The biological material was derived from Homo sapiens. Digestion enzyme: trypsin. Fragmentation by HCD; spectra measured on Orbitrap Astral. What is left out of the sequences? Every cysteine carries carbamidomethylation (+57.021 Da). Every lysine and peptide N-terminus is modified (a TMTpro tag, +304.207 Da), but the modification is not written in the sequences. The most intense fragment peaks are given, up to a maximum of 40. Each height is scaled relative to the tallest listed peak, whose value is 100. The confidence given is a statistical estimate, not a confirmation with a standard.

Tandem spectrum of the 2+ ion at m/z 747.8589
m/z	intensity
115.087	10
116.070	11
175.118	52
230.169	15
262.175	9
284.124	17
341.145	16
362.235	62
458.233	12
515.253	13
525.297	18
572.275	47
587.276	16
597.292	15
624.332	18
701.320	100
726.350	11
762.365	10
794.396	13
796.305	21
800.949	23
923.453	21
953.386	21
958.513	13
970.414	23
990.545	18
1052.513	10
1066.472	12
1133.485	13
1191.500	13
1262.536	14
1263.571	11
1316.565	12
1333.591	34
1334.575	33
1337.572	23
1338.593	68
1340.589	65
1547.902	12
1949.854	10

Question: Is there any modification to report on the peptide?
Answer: Modifications to report: none.

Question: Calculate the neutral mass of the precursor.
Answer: 1493.703 Da, calculated as (m/z − 1.00728) × 2.

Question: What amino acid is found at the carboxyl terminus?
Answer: The residue is arginine (R).

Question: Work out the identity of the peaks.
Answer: y1 (175.118), y4 (458.233), y5 (515.253), y6 (572.275), y7 (701.320), y10 (970.414), y11 (1133.485), b1 (362.235), b2 (525.297), b5 (794.396), b6 (923.453), y10-NH3 (953.386), int(PGE) (284.124), int(EGGP) (341.145)

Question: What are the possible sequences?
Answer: GYPGDEGGPGER
Chance of being right: 0.99

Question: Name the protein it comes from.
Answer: Collagen alpha-3(VI) chain (COL6A3, P12111), residues 2062 to 2073.

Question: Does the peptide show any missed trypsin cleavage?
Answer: There are none.

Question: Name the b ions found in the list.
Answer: b1, b2, b5 and b6.